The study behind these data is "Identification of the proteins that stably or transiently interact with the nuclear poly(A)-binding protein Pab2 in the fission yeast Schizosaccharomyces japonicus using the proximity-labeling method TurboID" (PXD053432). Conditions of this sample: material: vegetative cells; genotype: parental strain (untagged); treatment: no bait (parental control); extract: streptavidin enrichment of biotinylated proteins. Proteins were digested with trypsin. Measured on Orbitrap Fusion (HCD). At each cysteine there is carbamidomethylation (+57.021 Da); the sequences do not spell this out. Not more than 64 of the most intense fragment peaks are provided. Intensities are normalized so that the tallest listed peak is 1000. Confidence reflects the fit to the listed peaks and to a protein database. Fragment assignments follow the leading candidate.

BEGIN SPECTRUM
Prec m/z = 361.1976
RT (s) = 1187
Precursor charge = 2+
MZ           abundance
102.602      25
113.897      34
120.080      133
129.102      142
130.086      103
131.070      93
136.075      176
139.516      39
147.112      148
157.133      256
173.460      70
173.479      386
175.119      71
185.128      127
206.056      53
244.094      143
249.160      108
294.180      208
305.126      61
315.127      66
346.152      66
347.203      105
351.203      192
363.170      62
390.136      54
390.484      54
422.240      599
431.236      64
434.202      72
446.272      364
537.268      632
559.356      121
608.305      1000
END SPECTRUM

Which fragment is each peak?
  147.112 y1+ +K
  294.180 y2+ +F
  351.203 y3+ +G
  422.240 y4+ +A
  537.268 y5+ +D
  608.305 y6+ +A
  185.128 b2+ +LA
  129.102 y1-H2O+
  130.086 y1-NH3+
  157.133 a2+
  244.094 int(DAG)
  315.127 int(ADAG)
  120.080 imm F

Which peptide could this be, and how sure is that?
- LADAGFK	99%

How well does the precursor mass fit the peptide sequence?
Theoretical m/z 361.1976; mass error 0.0 ppm.

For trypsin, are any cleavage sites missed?
Count: 0.